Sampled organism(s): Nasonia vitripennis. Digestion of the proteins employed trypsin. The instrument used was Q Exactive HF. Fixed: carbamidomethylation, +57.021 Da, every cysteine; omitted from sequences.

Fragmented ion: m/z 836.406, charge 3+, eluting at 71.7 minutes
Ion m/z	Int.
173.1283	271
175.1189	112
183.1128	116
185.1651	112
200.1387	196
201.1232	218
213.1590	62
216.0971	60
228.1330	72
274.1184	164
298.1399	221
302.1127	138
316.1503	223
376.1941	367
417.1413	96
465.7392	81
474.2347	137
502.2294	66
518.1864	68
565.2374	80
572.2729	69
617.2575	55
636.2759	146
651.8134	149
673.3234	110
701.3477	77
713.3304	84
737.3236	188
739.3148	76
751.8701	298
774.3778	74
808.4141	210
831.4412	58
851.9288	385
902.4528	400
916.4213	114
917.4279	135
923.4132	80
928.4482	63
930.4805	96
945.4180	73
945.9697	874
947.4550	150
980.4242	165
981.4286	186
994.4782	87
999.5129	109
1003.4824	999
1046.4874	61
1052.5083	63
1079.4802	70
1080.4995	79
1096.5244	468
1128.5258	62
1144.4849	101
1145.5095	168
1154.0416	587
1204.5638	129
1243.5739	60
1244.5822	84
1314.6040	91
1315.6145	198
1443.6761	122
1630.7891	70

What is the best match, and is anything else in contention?
1. VTDWDSTSITVAWDRPVSDGGSR 90%

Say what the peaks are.
m/z 173.1283: a(2)
m/z 175.1189: y(1)
m/z 183.1128: b(2)-H2O
m/z 201.1232: b(2)
m/z 274.1184: internal DW-CO
m/z 298.1399: b(3)-H2O
m/z 302.1127: internal DW
m/z 316.1503: b(3)
m/z 376.1941: y(4)
m/z 417.1413: internal DWD
m/z 465.7392: y(9)++
m/z 474.2347: a(4)
m/z 502.2294: b(4)
m/z 518.1864: internal TDWD
m/z 617.2575: b(5)
m/z 651.8134: y(12)++
m/z 701.3477: y(13)++
m/z 751.8701: y(14)++
m/z 774.3778: y(8)
m/z 808.4141: y(15)++
m/z 851.9288: y(16)++
m/z 902.4528: y(17)++
m/z 930.4805: y(9)
m/z 945.9697: y(18)++
m/z 994.4782: y(19)-H2O++
m/z 1003.4824: y(19)++
m/z 1096.5244: y(20)++
m/z 1154.0416: y(21)++
m/z 1204.5638: y(22)++

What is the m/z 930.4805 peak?
At m/z 930.4805: y(9), corresponding to the last 9 residues (RPVSDGGSR), charge 1+.

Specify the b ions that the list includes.
b2, b3, b4 and b5.

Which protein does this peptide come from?
non-specific serine/threonine protein kinase (A0A7M7T6N7), residues 7516 to 7538 (shared; other genes: 9).

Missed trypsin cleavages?
None were missed.